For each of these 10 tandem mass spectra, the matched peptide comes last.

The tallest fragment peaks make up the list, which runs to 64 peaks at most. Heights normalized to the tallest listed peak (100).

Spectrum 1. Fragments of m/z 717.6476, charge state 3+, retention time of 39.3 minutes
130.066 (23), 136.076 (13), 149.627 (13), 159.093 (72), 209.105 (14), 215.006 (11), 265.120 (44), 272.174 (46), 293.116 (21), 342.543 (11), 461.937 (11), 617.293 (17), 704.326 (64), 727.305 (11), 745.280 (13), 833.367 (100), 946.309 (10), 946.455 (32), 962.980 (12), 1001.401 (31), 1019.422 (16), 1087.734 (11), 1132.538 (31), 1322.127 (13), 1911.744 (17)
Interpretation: EYMMAHQQWIESSEEPR (0.90)
Modifications: none
Chemical formula: C92H135N25O31S2
Order taken from the database: E1-Y2, M3-Q8, S13-E15, P16-R17
Identified fragments: y2 +PR = 272.174 | y5 +SEE = 617.293 | y6 +S = 704.326 | y7 +E = 833.367 | y8 +I = 946.455 | y9 +W = 1132.538 | b2 +EY = 293.116 | b8 = 1019.422 | b6-H2O = 745.280 | b8-H2O = 1001.401 | a2 = 265.120 | int(AH) = 209.105 | immonium Y = 136.076 | immonium W = 159.093

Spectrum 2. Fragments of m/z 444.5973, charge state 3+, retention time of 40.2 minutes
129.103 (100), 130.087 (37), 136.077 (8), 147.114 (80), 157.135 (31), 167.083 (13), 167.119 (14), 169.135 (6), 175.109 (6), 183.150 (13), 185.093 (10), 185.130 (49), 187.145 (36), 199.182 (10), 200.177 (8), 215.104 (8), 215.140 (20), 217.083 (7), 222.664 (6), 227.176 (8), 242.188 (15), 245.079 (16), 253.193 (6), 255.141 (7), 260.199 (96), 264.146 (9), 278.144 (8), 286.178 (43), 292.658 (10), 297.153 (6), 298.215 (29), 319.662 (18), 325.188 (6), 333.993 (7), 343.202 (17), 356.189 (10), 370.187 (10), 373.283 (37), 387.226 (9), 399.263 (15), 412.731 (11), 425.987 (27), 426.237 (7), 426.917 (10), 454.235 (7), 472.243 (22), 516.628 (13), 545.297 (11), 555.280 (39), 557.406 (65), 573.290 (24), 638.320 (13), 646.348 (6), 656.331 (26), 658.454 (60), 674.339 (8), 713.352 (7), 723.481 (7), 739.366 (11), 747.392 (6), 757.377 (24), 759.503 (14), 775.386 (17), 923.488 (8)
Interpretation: KVDETTTLAILK (0.99)
Modifications: none
Chemical formula: C59H106N14O20
Order taken from the database: K1-D3
Identified fragments: y1 +K = 147.114 | y2 +L = 260.199 | y3 +I = 373.283 | y3 2+ = 187.145 | y4 2+ +A = 222.664 | y5 +L = 557.406 | y6 +T = 658.454 | y7 +T = 759.503 | b3 +KVD = 343.202 | b4 +E = 472.243 | b5 +T = 573.290 | b6 +T = 674.339 | b7 +T = 775.386 | y1-H2O = 129.103 | y1-NH3 = 130.087 | y2-H2O = 242.188 | b3-H2O = 325.188 | b4-H2O = 454.235 | b5-H2O = 555.280 | b5-H2O 2+ = 278.144 | b6-H2O = 656.331 | b7-H2O = 757.377 | a2 = 200.177 | a5 = 545.297 | a6 = 646.348 | a7 = 747.392 | int(LA-CO) = 157.135 | int(LA) = 185.130 | int(IL-CO) = 199.182 | int(VD) = 215.104 | int(TL) = 215.140 | int(DE-CO) = 217.083 | int(IL) = 227.176 | int(DE) = 245.079 | int(TLA) = 286.178 | int(LAI) = 298.215 | int(TTLA) = 387.226 | int(TLAI) = 399.263

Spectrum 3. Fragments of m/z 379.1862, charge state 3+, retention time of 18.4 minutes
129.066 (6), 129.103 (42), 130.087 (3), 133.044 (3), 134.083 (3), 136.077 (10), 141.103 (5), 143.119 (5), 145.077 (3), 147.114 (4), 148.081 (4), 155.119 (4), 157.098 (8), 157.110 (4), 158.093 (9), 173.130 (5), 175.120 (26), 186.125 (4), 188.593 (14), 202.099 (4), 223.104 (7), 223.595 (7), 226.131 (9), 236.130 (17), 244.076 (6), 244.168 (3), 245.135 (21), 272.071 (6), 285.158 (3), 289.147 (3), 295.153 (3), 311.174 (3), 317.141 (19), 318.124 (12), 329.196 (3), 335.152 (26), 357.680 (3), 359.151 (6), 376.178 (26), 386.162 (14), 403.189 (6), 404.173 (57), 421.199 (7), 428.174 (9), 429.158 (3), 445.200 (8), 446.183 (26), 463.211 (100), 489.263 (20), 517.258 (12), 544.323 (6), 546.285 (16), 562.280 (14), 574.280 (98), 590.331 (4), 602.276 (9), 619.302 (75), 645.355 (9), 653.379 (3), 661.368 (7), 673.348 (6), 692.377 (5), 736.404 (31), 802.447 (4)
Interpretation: RC[Carbamidomethyl]SIGVQC[Carbamidomethyl]R (0.99)
Modifications: carbamidomethylation on C2 and carbamidomethylation on C8
Chemical formula: C43H78N18O14S2
Order taken from the database: R1-C2
Identified fragments: y1 +R = 175.120 | y2 +C[Carbamidomethyl] = 335.152 | y3 +Q = 463.211 | y4 +V = 562.280 | y5 +G = 619.302 | b2 +RC[Carbamidomethyl] = 317.141 | b3 +S = 404.173 | b4 +I = 517.258 | b5 +G = 574.280 | b6 +V = 673.348 | y1-H2O = 157.110 | y1-NH3 = 158.093 | y2-NH3 = 318.124 | y3-H2O = 445.200 | y3-NH3 = 446.183 | y3-NH3 2+ = 223.595 | y5-NH3 = 602.276 | b3-H2O = 386.162 | a2 = 289.147 | a3 = 376.178 | a4 = 489.263 | a5 = 546.285 | a6 = 645.355 | int(GV-CO) = 129.103 | int(GV) = 157.098 | int(GVQ) = 285.158 | immonium C(cam) = 133.044

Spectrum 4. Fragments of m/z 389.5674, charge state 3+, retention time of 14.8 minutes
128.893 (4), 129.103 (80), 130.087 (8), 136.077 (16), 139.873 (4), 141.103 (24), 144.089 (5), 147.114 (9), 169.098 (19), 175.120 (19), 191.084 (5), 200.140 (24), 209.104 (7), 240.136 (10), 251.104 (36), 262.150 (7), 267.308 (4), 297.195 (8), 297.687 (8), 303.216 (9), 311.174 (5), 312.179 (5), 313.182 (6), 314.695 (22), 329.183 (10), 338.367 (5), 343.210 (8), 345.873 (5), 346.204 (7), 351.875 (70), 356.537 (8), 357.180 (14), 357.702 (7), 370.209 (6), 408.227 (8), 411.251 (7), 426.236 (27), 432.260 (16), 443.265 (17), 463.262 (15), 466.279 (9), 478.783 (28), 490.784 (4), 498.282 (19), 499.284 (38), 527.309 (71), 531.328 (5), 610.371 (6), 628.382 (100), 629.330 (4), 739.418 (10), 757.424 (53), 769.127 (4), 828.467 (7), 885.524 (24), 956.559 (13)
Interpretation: IPAKEPVERK (0.99)
Modifications: none
Chemical formula: C52H91N15O15
Order taken from the database: none
Identified fragments: y1 +K = 147.114 | y2 +R = 303.216 | y3 +E = 432.260 | y4 +V = 531.328 | y5 +P = 628.382 | y5 2+ = 314.695 | y6 +E = 757.424 | y7 +K = 885.524 | y7 2+ = 443.265 | y8 +A = 956.559 | y8 2+ = 478.783 | y9 2+ +P = 527.309 | y9 3+ = 351.875 | y1-H2O = 129.103 | y1-NH3 = 130.087 | y5-H2O = 610.371 | y6-H2O = 739.418 | y6-H2O 2+ = 370.209 | int(PA-CO) = 141.103 | int(PA) = 169.098 | int(AK) = 200.140 | int(PAK) = 297.195 | int(AKE-H2O) = 311.174 | int(AKE) = 329.183 | int(PAKE) = 426.236

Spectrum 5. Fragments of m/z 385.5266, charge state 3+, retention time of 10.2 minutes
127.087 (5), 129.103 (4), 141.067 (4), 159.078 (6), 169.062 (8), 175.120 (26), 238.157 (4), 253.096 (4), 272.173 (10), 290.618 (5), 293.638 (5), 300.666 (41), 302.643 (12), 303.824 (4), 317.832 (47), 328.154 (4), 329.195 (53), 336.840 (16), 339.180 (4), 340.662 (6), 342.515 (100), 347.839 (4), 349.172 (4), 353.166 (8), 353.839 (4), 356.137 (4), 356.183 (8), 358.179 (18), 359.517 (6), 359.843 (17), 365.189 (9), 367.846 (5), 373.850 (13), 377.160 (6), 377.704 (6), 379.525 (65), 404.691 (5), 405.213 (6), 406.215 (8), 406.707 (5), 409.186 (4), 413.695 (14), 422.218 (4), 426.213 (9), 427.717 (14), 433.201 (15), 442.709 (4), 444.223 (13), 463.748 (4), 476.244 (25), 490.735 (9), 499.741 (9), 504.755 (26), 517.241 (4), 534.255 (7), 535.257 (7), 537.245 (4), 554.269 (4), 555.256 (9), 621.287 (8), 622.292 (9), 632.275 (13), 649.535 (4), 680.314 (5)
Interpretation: EGPRDRDGPR (0.99)
Modifications: none
Chemical formula: C45H75N19O17
Order taken from the database: G2-R4
Identified fragments: y1 +R = 175.120 | y2 +P = 272.173 | y3 +G = 329.195 | y4 +D = 444.223 | y5 2+ +R = 300.666 | y6 2+ +D = 358.179 | y9 3+ +GPR = 342.515 | b5 = 555.256 | b6 2+ +R = 356.183 | b7 2+ +D = 413.695 | b9 2+ +GP = 490.735 | y4-H2O = 426.213 | y6-H2O 2+ = 349.172 | y7-NH3 2+ = 427.717 | y8-NH3 2+ = 476.244 | y9-NH3 2+ = 504.755 | b2-H2O = 169.062 | b4-H2O = 422.218 | b5-H2O = 537.245 | b7-H2O 2+ = 404.691 | b8-H2O 2+ = 433.201 | a2 = 159.078 | parent-H2O 3+ = 379.525

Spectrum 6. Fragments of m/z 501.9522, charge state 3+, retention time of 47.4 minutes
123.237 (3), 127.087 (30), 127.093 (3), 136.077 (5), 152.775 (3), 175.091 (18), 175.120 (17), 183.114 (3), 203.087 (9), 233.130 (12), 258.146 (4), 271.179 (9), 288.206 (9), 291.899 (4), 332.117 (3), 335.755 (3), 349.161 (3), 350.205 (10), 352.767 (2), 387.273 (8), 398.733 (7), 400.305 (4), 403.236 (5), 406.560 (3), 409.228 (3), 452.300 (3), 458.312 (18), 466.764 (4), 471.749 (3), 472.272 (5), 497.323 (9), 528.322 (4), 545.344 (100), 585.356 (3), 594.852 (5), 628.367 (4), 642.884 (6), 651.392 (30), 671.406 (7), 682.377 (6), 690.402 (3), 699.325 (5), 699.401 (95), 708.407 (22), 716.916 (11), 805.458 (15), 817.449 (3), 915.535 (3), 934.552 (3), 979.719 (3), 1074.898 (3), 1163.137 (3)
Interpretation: AMLRLNPYSAVLR (0.99)
Modifications: none
Chemical formula: C67H114N20O17S
Order taken from the database: none
Identified fragments: y1 +R = 175.120 | y2 +L = 288.206 | y3 +V = 387.273 | y4 +A = 458.312 | y5 +S = 545.344 | y6 +Y = 708.407 | y7 +P = 805.458 | y7 2+ = 403.236 | y10 2+ +RLN = 594.852 | y11 2+ +L = 651.392 | y12 2+ +M = 716.916 | b2 +AM = 203.087 | b4 +LR = 472.272 | b5 +L = 585.356 | b6 +N = 699.401 | b6 2+ = 350.205 | b7 2+ +P = 398.733 | y2-NH3 = 271.179 | y5-NH3 = 528.322 | y6-H2O = 690.402 | y11-NH3 2+ = 642.884 | b6-NH3 = 682.377 | b8-NH3 2+ = 471.749 | a2 = 175.091 | a6 = 671.406 | int(SAV) = 258.146 | int(LRLN) = 497.323 | immonium Y = 136.077

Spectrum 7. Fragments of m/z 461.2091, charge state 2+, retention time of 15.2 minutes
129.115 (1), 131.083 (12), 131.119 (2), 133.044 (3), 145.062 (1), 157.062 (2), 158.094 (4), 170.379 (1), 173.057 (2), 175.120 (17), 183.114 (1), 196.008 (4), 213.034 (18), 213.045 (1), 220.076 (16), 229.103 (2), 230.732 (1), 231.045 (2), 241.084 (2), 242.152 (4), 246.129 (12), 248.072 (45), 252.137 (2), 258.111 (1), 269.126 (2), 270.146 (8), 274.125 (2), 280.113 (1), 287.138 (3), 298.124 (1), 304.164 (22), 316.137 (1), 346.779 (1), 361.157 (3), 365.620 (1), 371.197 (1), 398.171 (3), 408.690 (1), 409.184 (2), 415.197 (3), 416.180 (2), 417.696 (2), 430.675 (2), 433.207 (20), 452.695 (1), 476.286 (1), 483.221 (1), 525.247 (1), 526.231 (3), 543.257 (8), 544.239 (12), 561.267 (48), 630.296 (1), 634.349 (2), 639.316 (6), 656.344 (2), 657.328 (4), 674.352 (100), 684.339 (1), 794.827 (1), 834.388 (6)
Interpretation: SC[Carbamidomethyl]LQEER (0.99)
Modifications: carbamidomethylation on C2
Chemical formula: C35H60N12O15S
Order taken from the database: none
Identified fragments: y1 +R = 175.120 | y2 +E = 304.164 | y3 +E = 433.207 | y4 +Q = 561.267 | y5 +L = 674.352 | y6 +C[Carbamidomethyl] = 834.388 | y6 2+ = 417.696 | b2 +SC[Carbamidomethyl] = 248.072 | b3 +L = 361.157 | y1-NH3 = 158.094 | y2-NH3 = 287.138 | y3-H2O = 415.197 | y3-NH3 = 416.180 | y4-H2O = 543.257 | y4-NH3 = 544.239 | y5-H2O = 656.344 | y5-NH3 = 657.328 | y6-H2O 2+ = 408.690 | y6-NH3 2+ = 409.184 | a2 = 220.076 | parent-NH3 2+ = 452.695 | int(LQ) = 242.152 | int(C[Carbamidomethyl]L-CO) = 246.129 | int(QE) = 258.111 | int(C[Carbamidomethyl]L) = 274.125 | int(LQE) = 371.197 | immonium R = 129.115 | immonium C(cam) = 133.044

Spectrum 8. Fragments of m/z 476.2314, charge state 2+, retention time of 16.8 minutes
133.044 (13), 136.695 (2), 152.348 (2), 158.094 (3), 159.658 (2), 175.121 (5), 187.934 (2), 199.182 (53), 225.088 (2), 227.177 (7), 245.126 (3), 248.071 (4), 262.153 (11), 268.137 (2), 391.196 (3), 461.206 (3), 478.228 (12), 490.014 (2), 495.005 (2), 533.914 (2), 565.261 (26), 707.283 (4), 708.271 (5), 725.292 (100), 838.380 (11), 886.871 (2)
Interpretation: LIC[Carbamidomethyl]SSESR (0.99)
Modifications: carbamidomethylation on C3
Chemical formula: C37H66N12O15S
Order taken from the database: none
Identified fragments: y1 +R = 175.121 | y2 +S = 262.153 | y3 +E = 391.196 | y4 +S = 478.228 | y5 +S = 565.261 | y6 +C[Carbamidomethyl] = 725.292 | y7 +I = 838.380 | b2 +LI = 227.177 | y1-NH3 = 158.094 | y2-NH3 = 245.126 | y4-NH3 = 461.206 | y6-H2O = 707.283 | y6-NH3 = 708.271 | a2 = 199.182 | int(C[Carbamidomethyl]S) = 248.071 | immonium C(cam) = 133.044

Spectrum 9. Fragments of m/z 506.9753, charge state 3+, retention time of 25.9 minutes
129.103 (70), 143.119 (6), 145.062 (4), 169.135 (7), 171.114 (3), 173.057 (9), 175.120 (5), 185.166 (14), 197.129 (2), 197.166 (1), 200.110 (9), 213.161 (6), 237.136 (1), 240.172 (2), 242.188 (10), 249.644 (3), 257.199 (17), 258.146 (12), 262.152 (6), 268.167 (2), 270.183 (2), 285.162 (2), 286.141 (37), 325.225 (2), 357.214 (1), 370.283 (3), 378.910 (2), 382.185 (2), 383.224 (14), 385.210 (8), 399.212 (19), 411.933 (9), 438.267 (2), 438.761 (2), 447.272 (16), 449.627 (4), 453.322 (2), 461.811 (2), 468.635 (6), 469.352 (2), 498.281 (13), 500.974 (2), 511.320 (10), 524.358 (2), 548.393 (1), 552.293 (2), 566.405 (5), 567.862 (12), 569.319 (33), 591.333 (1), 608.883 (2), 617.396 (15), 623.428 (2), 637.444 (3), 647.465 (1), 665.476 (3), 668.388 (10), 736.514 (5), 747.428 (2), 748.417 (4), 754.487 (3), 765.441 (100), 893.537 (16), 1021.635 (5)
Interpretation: DGLVIKKPVAVHSR (0.99)
Modifications: none
Chemical formula: C68H119N21O18
Order taken from the database: I5-K6
Identified fragments: y1 +R = 175.120 | y2 +S = 262.152 | y3 +H = 399.212 | y3 2+ = 200.110 | y4 +V = 498.281 | y4 2+ = 249.644 | y5 +A = 569.319 | y5 2+ = 285.162 | y6 +V = 668.388 | y7 +P = 765.441 | y7 2+ = 383.224 | y8 +K = 893.537 | y8 2+ = 447.272 | y10 2+ +IK = 567.862 | y11 2+ +V = 617.396 | y11 3+ = 411.933 | y12 3+ +L = 449.627 | y13 3+ +G = 468.635 | b2 +DG = 173.057 | b3 +L = 286.141 | b4 +V = 385.210 | b7 +IKK = 754.487 | y3-NH3 = 382.185 | y5-NH3 = 552.293 | y7-H2O = 747.428 | y7-NH3 = 748.417 | y8-H2O 2+ = 438.267 | y8-NH3 2+ = 438.761 | y11-NH3 2+ = 608.883 | a2 = 145.062 | a3 = 258.146 | a4 = 357.214 | parent-H2O 3+ = 500.974 | int(GL-CO) = 143.119 | int(PV-CO) = 169.135 | int(GL) = 171.114 | int(LV-CO) = 185.166 | int(PV) = 197.129 | int(LV) = 213.161 | int(VH) = 237.136 | int(IK) = 242.188 | int(KK) = 257.199 | int(PVA) = 268.167 | int(GLV) = 270.183 | int(KPV) = 325.225 | int(IKK) = 370.283 | int(KKPV) = 453.322 | int(VIKK) = 469.352

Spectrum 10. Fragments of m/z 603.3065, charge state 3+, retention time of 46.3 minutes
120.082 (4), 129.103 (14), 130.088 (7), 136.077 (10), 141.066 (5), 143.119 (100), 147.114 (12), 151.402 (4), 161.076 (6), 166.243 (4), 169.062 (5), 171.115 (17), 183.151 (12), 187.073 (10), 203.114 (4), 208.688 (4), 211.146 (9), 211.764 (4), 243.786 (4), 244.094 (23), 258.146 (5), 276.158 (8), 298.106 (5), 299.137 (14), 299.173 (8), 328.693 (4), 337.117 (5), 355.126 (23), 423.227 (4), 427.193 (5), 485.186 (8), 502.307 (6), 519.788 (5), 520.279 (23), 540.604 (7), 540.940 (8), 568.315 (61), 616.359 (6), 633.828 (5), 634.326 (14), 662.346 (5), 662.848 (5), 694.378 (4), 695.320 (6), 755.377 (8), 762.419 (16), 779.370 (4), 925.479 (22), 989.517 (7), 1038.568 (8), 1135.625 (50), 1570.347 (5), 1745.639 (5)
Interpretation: GIQGEGMPLYKNPFEK (0.99)
Modifications: none
Chemical formula: C82H126N20O24S
Order taken from the database: G1-I2, G4-E5, G6-M7
Identified fragments: y1 +K = 147.114 | y2 +E = 276.158 | y3 +F = 423.227 | y4 +P = 520.279 | y5 +N = 634.326 | y6 +K = 762.419 | y7 +Y = 925.479 | y8 +L = 1038.568 | y8 2+ = 519.788 | y9 +P = 1135.625 | y9 2+ = 568.315 | y11 2+ +GM = 662.346 | y13 2+ +GE = 755.377 | b2 +GI = 171.115 | b3 +Q = 299.173 | y1-H2O = 129.103 | y1-NH3 = 130.088 | y2-H2O = 258.146 | y3-H2O 2+ = 203.114 | a2 = 143.119 | int(GE-H2O) = 169.062 | int(PL-CO) = 183.151 | int(GE) = 187.073 | int(PL) = 211.146 | int(GEG) = 244.094 | int(PLYK) = 502.307 | immonium F = 120.082 | immonium Y = 136.077 | y11 2+ iso1 = 662.848

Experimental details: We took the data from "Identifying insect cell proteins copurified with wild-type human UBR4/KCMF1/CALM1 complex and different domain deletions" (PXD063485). Species of origin: Trichoplusia ni. Sample details: strain: High Five cells; material: purified recombinant human UBR4/KCMF1/CALM1 complex with copurified insect proteins; extract: HisTrap affinity and size-exclusion purification. Enzyme used for proteolysis: trypsin. The measurements used Orbitrap Exploris 480 as the mass spectrometer and HCD for fragmentation.